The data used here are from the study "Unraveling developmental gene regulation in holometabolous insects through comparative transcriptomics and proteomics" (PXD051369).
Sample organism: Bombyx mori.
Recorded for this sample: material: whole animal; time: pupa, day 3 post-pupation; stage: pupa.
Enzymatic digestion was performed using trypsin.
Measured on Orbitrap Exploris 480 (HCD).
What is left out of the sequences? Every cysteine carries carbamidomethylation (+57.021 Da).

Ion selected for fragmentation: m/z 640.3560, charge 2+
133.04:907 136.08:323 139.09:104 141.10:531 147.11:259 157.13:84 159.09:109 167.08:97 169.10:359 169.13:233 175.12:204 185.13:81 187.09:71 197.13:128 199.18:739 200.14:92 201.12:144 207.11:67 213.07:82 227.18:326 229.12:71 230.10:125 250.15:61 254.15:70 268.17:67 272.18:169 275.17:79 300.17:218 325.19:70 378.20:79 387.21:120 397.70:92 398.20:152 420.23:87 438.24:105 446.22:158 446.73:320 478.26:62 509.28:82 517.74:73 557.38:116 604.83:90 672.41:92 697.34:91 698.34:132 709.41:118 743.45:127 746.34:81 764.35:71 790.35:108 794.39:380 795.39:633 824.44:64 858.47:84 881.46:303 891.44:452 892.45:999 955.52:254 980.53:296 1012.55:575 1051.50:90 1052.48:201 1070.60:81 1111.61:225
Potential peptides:
1) APVGPDADAVVIR, 99%
Modifications: none
Formula: C56H94N16O18
Monoisotopic mass: 1278.6932 Da
Precursor error: +3.3 ppm
Intensity explained: 23%
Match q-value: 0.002
What each peak is: 175.12 [y1]; 557.38 [y5]; 672.41 [y6]; 743.45 [y7]; 858.47 [y8]; 955.52 [y9]; 478.26 [y9(2+)]; 1012.55 [y10]; 1111.61 [y11]; 604.83 [y12(2+)]; 169.10 [b2]; 268.17 [b3]; 325.19 [b4]; 250.15 [b3-H2O]; 141.10 [a2]; 254.15 [PVG internal]